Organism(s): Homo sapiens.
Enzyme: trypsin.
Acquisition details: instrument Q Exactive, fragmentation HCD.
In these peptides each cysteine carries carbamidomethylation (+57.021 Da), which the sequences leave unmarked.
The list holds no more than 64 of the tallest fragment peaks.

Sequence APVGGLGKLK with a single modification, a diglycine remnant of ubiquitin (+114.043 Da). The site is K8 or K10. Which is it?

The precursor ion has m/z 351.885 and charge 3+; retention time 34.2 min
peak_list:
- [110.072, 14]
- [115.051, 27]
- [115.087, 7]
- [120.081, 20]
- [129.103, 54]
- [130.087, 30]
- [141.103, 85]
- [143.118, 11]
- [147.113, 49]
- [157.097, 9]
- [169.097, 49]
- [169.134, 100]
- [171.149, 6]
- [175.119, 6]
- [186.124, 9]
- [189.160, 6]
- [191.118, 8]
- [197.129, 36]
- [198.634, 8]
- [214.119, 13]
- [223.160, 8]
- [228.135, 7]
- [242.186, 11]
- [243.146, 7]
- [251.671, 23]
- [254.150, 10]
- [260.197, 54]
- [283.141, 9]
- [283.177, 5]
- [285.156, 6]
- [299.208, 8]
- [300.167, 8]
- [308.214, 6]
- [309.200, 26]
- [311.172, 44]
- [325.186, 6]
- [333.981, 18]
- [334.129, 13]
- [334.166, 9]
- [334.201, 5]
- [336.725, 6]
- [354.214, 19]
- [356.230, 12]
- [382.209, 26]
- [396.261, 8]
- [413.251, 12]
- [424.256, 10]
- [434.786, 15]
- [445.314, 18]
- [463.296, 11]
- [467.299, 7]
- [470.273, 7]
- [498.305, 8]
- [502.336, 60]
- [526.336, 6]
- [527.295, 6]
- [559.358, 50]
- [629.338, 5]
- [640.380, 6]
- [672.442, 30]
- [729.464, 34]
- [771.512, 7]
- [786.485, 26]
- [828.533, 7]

The signal assigned to y1 at 147.113 and y2 at 260.197 is compatible with K8 and not with K10. Localized to K8: APVGGLGK(gg)LK.

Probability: 0.99
Marked peaks: int(GG) at 115.05, y1-H2O at 129.10, y1-NH3 at 130.09, a2 at 141.10, y1 at 147.11, int(VG) at 157.10, b2 at 169.10, int(PV-CO) at 169.13, int(PV) at 197.13, int(VGG) at 214.12, int(GGL) at 228.14, y2-H2O at 242.19, y3++ at 251.67, int(PVG) at 254.15, y2 at 260.20, int(GGLG) at 285.16, int(GK(gg)) at 300.17, int(PVGG) at 311.17, b4 at 325.19, y5++ at 336.73, a5 at 354.21, int(K(gg)L) at 356.23, b5 at 382.21, int(LGK(gg)) at 413.25, int(PVGGL) at 424.26, int(GLGK(gg)) at 470.27, y3 at 502.34, int(LGK(gg)L) at 526.34, y4 at 559.36, y5 at 672.44, y6 at 729.46, y7 at 786.49